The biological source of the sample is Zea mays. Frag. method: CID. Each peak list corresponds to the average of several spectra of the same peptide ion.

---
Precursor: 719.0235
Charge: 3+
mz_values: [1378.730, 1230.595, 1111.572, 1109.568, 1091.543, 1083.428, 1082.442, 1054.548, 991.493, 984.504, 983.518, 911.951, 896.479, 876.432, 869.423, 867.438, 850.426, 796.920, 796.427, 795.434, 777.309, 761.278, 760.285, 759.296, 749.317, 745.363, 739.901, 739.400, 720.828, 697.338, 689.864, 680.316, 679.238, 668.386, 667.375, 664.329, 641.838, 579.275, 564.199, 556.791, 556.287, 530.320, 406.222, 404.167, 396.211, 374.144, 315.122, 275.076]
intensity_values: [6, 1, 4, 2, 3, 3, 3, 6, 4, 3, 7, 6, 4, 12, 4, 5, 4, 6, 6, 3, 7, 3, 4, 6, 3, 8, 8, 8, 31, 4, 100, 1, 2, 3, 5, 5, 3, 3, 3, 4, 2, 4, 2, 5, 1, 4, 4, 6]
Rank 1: SSSAAC(cam)NVPGLGASTQHIELR [0.99]
Monoisotopic mass: 2154.0488 Da
Explained intensity: 68%
Cleavages seen: 12 of 20
Fragment matches: 530.32 y(4), 667.38 y(5) +H, 795.43 y(6) +Q, 896.48 y(7) +T, 983.52 y(8) +S, 1054.55 y(9) +A, 1111.57 y(10) +G, 556.29 y(10)++, 1378.73 y(13) +PGL, 689.86 y(13)++, 739.40 y(14)++ +V, 876.43 y(16)++ +C(cam)N, 911.95 y(17)++ +A, 404.17 b(5), 564.20 b(6) +C(cam), 777.31 b(8) +NV, 315.12 b(4)-H2O, 759.30 b(8)-H2O, 760.29 b(8)-NH3, 749.32 a(8), 275.08 int. C(cam)N, 374.14 int. C(cam)NV, 396.21 int. PGLGA, 668.39 y(5) isotope, 739.90 y(14)++ isotope, 761.28 b(8)-NH3 isotope